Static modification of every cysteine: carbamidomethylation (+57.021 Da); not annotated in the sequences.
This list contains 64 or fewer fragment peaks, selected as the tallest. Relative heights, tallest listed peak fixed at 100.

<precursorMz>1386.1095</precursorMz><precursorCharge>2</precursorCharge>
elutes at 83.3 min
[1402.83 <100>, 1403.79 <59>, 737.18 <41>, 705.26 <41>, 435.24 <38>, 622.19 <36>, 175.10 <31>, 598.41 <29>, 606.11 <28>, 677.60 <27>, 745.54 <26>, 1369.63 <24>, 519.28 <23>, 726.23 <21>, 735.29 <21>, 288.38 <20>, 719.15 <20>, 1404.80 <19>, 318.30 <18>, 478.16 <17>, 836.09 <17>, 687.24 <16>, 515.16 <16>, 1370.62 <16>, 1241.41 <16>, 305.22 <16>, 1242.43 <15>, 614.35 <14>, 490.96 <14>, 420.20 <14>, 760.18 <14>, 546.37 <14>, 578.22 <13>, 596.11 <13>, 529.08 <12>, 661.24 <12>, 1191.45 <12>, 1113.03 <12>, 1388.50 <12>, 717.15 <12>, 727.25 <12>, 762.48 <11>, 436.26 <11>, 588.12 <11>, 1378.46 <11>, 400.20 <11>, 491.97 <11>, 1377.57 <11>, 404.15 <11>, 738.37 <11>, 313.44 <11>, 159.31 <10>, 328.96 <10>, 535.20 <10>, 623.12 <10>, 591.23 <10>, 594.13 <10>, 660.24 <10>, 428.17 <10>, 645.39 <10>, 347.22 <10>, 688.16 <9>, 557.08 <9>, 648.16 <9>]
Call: VDSGCWMLYEQPNFTGCQYFLR 0.99
Chemical formula: C124H175N31O36S3; Explained intensity: 45%; Backbone bonds with an ion: 11 of 21; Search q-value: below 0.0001; Protein match: Gamma-crystallin D (Crygd, P04342); Protein positions: 38-59; Taxon: Mus musculus; Precursor neutral mass: 2770.204 Da; Order not fixed by the main ion series: V1-C5, L8-E10, P12-N13, F14-C17
Assigned peaks: Imm-W 159.31, y1+ 175.10, y2+ 288.38, y3+ 435.24, y3+ M+1 436.26, b5+ 519.28, y4+ 598.41, b6-H2O+ 687.24, b6-H2O+ M+1 688.16, b6+ 705.26, y5+ 726.23, y5+ M+1 727.25, b7+ 836.09, y9+ 1191.45, b10+ 1241.41, b10+ M+1 1242.43, b11+ 1369.63, b11+ M+1 1370.62, y11+ 1402.83, y11+ M+1 1403.79

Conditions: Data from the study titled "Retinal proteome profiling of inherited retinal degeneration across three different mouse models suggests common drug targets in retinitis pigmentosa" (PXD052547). Derived from Mus musculus. The sample: material: retina; genotype: RhoP23H/WT heterozygous; health: retinitis pigmentosa model (autosomal dominant). Proteolytic enzyme: trypsin. The mass spectrometer used was Orbitrap Fusion Lumos, with HCD as the fragmentation method. Expect fragment mass errors of up to 0.5 m/z.